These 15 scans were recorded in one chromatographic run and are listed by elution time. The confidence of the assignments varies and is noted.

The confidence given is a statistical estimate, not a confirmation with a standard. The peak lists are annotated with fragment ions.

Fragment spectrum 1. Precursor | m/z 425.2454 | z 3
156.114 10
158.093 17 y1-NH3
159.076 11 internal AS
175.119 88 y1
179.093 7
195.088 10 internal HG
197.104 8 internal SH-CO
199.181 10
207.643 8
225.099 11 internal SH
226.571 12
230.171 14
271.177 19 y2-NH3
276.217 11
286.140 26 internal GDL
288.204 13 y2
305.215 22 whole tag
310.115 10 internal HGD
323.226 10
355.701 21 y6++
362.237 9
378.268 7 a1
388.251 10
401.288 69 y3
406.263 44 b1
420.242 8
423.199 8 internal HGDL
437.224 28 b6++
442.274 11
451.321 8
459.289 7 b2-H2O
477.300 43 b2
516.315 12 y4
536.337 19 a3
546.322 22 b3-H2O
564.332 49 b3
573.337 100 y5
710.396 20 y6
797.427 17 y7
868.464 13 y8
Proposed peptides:
- (tmtpro)-TASHGDLIR (99%)

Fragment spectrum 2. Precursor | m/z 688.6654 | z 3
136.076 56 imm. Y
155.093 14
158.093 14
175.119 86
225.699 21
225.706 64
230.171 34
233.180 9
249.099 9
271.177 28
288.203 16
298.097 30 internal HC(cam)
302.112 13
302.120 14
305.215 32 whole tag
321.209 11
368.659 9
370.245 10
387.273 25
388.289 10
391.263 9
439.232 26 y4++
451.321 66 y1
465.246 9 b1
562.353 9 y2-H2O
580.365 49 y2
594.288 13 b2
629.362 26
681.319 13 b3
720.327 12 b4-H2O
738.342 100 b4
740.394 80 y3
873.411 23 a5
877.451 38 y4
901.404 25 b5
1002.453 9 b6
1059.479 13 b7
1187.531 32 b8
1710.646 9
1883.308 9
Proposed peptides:
- (tmtpro)-C(cam)ESGYTGQHC(cam)EK(tmtpro) (99%)

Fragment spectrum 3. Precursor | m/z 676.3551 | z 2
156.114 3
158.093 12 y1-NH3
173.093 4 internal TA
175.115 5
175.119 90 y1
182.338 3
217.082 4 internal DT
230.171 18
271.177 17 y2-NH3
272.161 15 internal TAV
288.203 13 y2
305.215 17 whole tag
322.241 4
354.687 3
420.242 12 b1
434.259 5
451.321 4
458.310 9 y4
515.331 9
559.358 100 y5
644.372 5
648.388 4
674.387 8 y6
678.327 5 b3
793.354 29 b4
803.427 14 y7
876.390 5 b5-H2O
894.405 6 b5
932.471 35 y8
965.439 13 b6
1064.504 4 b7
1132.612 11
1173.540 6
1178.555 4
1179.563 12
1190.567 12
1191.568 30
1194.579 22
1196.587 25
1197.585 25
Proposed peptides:
- (tmtpro)-DEEDTAVLR (99%)

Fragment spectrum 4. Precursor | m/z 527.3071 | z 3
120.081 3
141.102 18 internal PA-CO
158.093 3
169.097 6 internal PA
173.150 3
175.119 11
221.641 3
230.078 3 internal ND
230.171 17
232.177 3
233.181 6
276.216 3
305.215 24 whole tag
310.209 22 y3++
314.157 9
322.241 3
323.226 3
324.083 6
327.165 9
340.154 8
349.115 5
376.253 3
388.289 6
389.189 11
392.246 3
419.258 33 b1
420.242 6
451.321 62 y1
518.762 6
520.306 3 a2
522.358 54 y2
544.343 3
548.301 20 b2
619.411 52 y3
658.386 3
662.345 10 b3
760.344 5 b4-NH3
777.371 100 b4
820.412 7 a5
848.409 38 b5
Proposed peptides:
- (tmtpro)-NENDAIPAK(tmtpro) (90%)

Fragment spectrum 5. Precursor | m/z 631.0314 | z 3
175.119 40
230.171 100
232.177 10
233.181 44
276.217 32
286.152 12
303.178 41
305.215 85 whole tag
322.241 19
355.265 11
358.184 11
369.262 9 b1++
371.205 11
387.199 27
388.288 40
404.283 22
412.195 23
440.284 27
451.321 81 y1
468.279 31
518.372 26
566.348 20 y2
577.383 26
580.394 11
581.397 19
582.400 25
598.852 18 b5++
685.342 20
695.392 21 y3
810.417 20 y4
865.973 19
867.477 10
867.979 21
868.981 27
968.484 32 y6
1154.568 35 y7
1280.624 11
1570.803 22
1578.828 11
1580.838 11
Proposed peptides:
- (tmtpro)-K(tmtpro)WGTDEDK(tmtpro) (99%)

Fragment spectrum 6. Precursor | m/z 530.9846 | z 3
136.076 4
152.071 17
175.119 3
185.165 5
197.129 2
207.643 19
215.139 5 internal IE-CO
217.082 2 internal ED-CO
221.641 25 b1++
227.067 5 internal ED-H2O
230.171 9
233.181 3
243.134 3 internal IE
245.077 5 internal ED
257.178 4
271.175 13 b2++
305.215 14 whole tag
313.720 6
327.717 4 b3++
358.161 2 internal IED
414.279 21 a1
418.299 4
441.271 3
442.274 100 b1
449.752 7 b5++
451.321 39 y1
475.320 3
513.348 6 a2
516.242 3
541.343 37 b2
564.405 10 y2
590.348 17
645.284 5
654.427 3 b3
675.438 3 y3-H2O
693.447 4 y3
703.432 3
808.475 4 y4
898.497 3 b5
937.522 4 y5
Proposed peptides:
- (tmtpro)-HVIEDEIK(tmtpro) (99%)

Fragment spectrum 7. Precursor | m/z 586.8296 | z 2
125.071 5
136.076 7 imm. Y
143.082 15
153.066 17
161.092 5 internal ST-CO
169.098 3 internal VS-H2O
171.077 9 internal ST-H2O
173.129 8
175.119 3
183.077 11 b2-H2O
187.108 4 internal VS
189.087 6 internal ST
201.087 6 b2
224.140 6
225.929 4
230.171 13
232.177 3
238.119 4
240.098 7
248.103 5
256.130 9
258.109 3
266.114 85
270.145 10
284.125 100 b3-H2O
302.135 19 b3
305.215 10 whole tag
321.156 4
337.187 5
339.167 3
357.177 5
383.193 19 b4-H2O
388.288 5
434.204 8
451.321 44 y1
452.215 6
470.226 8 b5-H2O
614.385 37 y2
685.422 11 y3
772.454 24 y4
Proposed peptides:
- (ac)-ASTVSAYK(tmtpro) (99%)

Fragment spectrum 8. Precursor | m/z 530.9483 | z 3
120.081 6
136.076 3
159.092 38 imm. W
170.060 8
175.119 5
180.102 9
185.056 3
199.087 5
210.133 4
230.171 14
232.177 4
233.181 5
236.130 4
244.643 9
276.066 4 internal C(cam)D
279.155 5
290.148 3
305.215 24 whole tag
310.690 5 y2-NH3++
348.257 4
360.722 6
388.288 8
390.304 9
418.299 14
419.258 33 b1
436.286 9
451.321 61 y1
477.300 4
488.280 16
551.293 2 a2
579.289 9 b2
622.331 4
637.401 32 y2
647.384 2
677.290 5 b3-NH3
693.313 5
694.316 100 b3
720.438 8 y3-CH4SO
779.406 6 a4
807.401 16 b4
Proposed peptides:
- (tmtpro)-NC(cam)DLM(ox)WK(tmtpro) (99%)

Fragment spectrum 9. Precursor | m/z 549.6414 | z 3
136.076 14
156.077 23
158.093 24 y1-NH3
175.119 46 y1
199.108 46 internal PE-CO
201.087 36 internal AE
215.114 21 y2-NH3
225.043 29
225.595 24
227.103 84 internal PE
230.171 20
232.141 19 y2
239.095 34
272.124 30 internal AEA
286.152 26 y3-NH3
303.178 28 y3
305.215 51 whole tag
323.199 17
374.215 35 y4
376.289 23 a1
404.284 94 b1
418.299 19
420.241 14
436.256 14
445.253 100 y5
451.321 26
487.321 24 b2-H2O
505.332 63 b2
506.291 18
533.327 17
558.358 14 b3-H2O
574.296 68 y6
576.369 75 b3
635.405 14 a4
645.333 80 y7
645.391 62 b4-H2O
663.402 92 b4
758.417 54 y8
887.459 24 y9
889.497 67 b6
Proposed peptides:
- (tmtpro)-VTASPELAEAAAGR (99%)

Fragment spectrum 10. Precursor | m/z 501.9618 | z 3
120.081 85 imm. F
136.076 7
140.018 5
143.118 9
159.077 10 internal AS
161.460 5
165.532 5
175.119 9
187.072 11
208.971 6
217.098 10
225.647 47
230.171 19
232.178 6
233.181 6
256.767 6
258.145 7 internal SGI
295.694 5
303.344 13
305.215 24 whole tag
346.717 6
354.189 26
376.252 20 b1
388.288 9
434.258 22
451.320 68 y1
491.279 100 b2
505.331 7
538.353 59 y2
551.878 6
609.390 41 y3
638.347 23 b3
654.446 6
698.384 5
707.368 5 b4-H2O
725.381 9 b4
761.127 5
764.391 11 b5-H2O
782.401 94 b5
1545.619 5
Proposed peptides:
- (tmtpro)-ADFSGIASK(tmtpro) (99%)

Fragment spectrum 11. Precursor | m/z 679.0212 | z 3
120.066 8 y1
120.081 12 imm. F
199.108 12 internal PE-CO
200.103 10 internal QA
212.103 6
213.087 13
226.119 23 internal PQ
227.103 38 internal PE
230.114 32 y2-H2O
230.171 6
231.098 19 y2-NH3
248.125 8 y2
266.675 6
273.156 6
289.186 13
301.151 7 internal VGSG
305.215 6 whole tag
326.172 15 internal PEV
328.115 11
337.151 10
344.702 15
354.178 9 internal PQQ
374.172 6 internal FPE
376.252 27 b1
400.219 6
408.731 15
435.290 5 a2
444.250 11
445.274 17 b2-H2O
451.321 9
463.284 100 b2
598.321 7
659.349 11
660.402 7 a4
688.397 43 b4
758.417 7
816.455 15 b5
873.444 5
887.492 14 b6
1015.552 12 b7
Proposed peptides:
- (tmtpro)-ASPQQAQFPEVGSGVQT (99%)

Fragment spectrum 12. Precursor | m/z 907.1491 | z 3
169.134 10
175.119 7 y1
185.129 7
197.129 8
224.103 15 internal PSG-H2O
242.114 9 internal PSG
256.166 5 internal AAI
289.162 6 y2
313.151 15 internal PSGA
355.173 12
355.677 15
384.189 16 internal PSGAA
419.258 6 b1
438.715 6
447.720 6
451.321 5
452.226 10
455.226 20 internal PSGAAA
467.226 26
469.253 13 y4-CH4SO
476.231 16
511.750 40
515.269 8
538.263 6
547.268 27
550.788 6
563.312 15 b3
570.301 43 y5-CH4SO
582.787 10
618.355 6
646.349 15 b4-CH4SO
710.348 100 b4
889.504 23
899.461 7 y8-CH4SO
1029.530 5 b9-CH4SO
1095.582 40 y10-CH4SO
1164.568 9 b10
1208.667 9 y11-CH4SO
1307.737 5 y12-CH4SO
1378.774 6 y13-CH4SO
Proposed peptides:
- (tmtpro)-NSGM(ox)PSGAAAIAVLPVTLDTPM(ox)NR (90%)

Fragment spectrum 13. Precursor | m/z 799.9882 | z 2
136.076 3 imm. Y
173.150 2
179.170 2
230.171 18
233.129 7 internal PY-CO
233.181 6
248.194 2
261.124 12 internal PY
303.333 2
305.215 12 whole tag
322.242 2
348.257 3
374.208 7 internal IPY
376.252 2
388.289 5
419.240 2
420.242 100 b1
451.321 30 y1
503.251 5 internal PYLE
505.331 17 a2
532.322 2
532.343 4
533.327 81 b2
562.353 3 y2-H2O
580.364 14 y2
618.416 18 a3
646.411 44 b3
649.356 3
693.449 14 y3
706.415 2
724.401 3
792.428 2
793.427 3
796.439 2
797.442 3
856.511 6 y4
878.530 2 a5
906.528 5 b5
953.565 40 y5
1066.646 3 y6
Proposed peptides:
- (tmtpro)-DLIPYLEK(tmtpro) (99%)

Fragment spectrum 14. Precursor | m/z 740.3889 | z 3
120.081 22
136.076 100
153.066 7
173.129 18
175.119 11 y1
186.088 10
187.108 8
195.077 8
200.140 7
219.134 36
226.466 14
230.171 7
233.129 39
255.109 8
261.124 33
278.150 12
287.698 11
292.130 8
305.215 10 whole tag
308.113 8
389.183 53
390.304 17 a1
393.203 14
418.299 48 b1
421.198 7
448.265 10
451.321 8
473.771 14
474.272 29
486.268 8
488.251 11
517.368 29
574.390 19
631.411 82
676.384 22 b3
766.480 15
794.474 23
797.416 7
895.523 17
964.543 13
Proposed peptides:
- (tmtpro)-IEELEGQLDQLTQENR (60%)

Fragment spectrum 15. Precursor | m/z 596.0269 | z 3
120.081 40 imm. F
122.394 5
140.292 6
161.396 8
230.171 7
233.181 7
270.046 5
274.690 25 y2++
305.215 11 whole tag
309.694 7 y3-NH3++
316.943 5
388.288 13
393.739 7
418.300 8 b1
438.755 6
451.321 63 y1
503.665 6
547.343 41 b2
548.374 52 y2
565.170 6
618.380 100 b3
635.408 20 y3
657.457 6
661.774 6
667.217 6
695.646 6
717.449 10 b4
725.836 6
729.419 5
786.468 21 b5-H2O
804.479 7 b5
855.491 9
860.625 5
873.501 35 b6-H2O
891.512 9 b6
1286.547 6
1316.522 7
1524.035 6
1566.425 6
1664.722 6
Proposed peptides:
- (tmtpro)-LEAVSSLFSPK(tmtpro) (99%)

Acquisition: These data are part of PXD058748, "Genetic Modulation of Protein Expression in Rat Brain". Sample origin: Rattus norvegicus. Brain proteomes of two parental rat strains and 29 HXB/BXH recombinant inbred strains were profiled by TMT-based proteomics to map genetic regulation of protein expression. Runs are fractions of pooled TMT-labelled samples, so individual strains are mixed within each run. Sample details: material: whole brain. Enzymatic digestion was performed using trypsin. These are HCD spectra acquired on Orbitrap Fusion.